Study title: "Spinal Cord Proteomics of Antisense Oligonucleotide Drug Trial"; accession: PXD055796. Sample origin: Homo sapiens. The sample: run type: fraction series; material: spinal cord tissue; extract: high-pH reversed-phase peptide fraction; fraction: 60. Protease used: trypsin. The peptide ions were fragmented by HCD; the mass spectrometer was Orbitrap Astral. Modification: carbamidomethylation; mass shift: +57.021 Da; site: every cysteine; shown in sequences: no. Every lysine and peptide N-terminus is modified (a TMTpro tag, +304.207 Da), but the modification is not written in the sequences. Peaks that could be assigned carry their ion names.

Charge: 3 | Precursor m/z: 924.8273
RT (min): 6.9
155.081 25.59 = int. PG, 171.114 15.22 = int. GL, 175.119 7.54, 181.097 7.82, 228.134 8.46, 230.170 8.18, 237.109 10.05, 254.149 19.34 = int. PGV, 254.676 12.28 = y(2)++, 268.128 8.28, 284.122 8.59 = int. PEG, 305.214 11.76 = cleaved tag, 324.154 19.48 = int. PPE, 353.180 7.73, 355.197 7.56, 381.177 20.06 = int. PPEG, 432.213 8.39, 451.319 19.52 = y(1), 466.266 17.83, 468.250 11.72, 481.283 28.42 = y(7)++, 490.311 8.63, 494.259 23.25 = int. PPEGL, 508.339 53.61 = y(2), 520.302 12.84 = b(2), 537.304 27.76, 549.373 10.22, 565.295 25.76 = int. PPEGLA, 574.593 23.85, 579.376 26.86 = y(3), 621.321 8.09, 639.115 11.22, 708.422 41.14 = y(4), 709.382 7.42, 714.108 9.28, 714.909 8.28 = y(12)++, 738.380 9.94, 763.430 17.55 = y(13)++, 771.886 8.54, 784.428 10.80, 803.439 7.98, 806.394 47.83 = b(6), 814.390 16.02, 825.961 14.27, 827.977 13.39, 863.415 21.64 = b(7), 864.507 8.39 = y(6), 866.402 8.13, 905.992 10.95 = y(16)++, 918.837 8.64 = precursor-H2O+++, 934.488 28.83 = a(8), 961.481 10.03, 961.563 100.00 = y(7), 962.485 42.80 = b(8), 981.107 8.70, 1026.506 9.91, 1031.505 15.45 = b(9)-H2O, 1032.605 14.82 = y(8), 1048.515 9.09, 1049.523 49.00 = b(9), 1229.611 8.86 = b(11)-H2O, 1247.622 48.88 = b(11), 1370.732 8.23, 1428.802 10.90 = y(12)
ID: SQGGGDGVSPTPPEGLAPGVEAGK (99%)
Modifications: only the fixed ones | Chemical formula: C107[13C]14H196N28[15N]4O41 | Error: +0.5 ppm | Bond coverage: 14 of 23 | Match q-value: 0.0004 | Source protein: Active breakpoint cluster region-related protein (ABR, Q12979) | Residues: 64-87 | Neutral mass: 2771.460 Da | Residues the ladder does not order: S1-Q2, G3-D6, P10-T11, P13-L16, G19-V20